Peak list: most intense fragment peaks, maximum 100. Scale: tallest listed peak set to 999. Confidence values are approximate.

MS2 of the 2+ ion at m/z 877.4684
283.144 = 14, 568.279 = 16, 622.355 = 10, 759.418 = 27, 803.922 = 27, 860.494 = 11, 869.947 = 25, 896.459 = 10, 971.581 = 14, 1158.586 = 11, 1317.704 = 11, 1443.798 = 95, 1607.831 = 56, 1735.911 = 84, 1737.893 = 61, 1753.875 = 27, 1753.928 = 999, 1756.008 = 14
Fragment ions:
622.355,y5
759.418,y6 +H
971.581,y8 +LV
1443.798,y12
803.922,y13++ +Y
568.279,b4
896.459,b7 +NTL
1607.831,b13
283.144,a2
1753.928,prec
Top hit: FYKENTLVHQSFIK
Confidence: very strong, 99%
Could also be: -
Molecular formula: C83H124N20O22
Calculated mass: 1752.9199 Da
Organism: Chryseobacterium nematophagum

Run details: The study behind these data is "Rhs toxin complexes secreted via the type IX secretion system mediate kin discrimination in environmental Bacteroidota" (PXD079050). Organism: Chryseobacterium nematophagum. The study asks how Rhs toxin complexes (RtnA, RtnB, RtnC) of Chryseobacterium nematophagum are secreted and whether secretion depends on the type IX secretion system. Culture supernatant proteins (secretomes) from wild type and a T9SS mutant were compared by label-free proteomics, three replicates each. Conditions of this sample: material: culture supernatant (secreted proteins); genotype: wild type; time: overnight culture; extract: TCA precipitation. The proteins had been digested by trypsin. Measured on timsTOF HT.